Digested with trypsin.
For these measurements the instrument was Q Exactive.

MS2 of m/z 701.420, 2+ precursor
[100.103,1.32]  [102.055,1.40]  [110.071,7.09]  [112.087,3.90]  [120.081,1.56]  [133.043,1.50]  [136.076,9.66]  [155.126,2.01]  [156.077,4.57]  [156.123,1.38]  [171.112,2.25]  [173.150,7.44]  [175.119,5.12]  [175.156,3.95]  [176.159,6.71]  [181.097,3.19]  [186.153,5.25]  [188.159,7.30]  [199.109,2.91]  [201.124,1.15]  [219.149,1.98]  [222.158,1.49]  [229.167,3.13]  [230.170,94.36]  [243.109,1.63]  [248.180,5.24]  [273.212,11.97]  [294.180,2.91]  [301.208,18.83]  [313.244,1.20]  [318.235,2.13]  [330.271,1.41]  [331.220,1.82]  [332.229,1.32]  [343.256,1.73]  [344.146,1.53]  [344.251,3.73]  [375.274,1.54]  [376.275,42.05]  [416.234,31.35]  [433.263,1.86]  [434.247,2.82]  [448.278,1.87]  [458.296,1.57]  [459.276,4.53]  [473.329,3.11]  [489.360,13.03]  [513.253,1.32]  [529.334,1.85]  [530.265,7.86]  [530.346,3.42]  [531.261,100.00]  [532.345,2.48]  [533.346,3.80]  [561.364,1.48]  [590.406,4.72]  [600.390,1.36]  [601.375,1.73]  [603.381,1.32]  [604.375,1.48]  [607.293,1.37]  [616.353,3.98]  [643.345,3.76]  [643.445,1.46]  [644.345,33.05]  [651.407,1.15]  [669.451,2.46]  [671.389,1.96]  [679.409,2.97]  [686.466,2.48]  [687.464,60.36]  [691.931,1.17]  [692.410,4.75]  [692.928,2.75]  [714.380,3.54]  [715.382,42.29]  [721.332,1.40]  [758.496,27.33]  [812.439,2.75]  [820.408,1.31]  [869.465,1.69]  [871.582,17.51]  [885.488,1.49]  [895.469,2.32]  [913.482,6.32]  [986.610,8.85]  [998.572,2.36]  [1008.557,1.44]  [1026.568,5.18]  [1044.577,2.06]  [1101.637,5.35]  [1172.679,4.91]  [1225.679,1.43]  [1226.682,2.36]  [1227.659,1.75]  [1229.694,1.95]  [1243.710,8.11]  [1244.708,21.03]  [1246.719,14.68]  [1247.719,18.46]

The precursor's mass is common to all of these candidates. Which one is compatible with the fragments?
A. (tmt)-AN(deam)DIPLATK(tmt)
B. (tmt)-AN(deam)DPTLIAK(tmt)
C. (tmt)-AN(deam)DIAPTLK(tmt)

Pick C, (tmt)-AN(deam)DIAPTLK(tmt).

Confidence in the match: 0.99
Fragment assignments: PT-CO internal 171.112, PT-H2O internal 181.097, PT internal 199.109, tag ion 230.170, a1 273.212, b1 301.208, N(deam)DI internal 344.146, y1 376.275, b2 416.234, y2 489.360, b3-H2O 513.253, b3 531.261, y3 590.406, a4 616.353, b4 644.345, y4-H2O 669.451, y4 687.464, parent-H2O 2+ 692.410, b5 715.382, y5 758.496, b6 812.439, y6 871.582, a7 885.488, b7-H2O 895.469, b7 913.482, y7 986.610, a8 998.572, b8-H2O 1008.557, b8 1026.568, y8 1101.637